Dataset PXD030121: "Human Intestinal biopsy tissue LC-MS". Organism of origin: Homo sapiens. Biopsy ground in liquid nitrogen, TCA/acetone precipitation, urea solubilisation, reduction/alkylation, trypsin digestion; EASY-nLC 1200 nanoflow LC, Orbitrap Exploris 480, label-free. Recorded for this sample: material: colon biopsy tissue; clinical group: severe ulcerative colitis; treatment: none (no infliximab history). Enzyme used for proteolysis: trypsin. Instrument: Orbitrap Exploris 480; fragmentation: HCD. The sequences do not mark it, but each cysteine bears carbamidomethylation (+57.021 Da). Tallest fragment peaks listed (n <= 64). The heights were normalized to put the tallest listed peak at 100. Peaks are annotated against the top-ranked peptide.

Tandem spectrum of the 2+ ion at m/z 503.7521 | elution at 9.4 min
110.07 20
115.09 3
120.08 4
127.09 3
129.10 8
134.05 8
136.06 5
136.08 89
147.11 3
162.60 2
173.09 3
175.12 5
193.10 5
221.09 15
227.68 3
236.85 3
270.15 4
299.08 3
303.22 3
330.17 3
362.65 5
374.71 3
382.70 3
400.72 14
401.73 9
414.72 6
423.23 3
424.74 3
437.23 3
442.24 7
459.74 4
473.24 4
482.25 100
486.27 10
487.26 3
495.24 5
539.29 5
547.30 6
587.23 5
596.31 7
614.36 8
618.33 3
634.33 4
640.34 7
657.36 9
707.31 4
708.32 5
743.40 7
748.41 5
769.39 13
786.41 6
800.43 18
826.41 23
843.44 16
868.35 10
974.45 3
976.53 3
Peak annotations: y1+ +D (134.05), y3+ +PV (330.17), y4+ +R (486.27), y6+ +EK(+43.01) (786.41), y7+ +G (843.44), b2+ +YG (221.09), b7++ (437.23), y5-NH3+ (640.34), y6-NH3+ (769.39), y7-NH3+ (826.41), a2+ (193.10), parent-NH3++ (495.24), immonium Y (136.08)
Assignment: YGEK(+43.01)RPVD
Confidence: 0.85
Mods: carbamylation on K4
Chemical formula: C43H67N13O15
Calculated monoisotopic mass: 1005.4880 Da
Mass error: +1.7 ppm
Bond coverage: 5 of 7
Observed mass: 1005.490 Da